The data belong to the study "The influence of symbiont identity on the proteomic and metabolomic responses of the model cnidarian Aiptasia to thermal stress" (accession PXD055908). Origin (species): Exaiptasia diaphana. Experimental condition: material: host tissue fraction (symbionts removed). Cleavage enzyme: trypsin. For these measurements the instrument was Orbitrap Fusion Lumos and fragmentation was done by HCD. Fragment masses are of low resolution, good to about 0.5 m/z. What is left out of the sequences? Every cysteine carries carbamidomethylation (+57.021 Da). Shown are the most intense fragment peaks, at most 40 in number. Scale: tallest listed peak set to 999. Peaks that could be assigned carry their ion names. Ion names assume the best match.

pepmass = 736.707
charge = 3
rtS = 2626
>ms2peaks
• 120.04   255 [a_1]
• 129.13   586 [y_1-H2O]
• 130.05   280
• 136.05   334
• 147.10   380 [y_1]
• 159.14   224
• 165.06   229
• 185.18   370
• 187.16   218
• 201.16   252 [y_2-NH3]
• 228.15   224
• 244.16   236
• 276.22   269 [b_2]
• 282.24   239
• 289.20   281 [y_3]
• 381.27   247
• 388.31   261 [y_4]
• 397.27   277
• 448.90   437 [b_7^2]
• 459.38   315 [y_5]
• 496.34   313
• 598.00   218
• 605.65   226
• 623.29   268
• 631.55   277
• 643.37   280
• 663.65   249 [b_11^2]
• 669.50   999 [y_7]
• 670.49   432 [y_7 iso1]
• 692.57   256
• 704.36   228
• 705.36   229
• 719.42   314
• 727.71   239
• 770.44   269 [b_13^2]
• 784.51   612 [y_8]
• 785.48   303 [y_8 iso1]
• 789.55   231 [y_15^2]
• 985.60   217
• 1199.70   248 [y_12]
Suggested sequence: M(+15.99)QQNLHQISDNVDPLAVAAK 99%
Modified residues: oxidation on M1
From protein: Talin (A0A913YQ65)
Position in protein: 1724-1743
Observed mass: 2207.099 Da
Residues whose order the peaks leave open: M1-Q2, Q3-L5, H6-Q7, S9-N11, P14-L15